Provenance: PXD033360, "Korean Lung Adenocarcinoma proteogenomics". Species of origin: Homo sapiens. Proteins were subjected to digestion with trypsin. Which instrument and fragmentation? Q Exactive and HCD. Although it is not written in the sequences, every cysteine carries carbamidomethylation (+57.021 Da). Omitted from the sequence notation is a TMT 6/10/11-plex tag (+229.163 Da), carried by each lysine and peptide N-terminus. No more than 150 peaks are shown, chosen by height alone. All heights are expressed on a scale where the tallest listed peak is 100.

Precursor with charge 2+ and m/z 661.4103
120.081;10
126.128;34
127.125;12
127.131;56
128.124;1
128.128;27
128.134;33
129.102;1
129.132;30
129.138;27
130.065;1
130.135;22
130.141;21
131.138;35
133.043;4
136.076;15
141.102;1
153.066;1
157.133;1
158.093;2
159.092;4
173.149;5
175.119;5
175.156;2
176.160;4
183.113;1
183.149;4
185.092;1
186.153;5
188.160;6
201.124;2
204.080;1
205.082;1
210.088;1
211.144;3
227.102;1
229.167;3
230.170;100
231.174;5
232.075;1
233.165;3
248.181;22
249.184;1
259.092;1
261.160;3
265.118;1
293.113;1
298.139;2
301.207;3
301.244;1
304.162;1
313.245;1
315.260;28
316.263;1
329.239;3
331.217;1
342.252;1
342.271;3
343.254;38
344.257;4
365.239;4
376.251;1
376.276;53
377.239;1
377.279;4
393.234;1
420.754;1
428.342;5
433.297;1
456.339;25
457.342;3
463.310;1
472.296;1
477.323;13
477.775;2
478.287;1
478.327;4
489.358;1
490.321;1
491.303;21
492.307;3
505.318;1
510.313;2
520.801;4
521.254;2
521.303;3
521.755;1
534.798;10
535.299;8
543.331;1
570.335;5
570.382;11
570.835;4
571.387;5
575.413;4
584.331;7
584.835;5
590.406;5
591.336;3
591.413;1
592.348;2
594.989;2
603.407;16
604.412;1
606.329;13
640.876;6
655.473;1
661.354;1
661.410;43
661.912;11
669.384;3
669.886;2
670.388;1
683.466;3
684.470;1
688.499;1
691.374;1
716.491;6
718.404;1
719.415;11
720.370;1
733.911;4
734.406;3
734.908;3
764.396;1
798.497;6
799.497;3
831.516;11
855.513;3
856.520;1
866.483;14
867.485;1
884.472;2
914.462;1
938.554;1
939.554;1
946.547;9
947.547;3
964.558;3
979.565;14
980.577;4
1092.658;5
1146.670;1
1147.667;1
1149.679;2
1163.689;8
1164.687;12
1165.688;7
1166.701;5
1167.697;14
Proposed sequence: ILFLDDK
Chance of being right: 99%
Mods: only the fixed ones
Molecular formula: C57[13C]8H106N10[15N]2O16
Share of listed intensity explained: 69%
Bond coverage: 6 of 6
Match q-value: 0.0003
Protein match: Histone-lysine N-methyltransferase SETDB1 (SETDB1, Q15047)
Organism: Homo sapiens
Precursor neutral mass: 1320.806 Da
What each peak is: 376.276 [y1]; 491.303 [y2]; 606.329 [y3]; 719.415 [y4]; 866.483 [y5]; 979.565 [y6]; 343.254 [b1]; 456.339 [b2]; 603.407 [b3]; 716.491 [b4]; 831.516 [b5]; 946.547 [b6]; 315.260 [a1]; 428.342 [a2]; 575.413 [a3]; 688.499 [a4]; 661.410 [precursor(2+)]; 233.165 [LF-28 internal]; 261.160 [LF internal]; 120.081 [immonium F]; 230.170 [whole tag]; 126.128 [reporter]; 127.125 [reporter]; 127.131 [reporter]; 128.124 [reporter]; 128.128 [reporter]; 128.134 [reporter]; 129.132 [reporter]; 129.138 [reporter]; 130.135 [reporter]; 130.141 [reporter]; 131.138 [reporter]; 231.174 [whole tag+i]; 316.263 [a1+i]; 344.257 [b1+i]; 377.279 [y1+i]; 457.342 [b2+i]; 492.307 [y2+i]; 604.412 [b3+i]; 661.912 [precursor(2+)+i]; 867.485 [y5+i]; 947.547 [b6+i]; 980.577 [y6+i]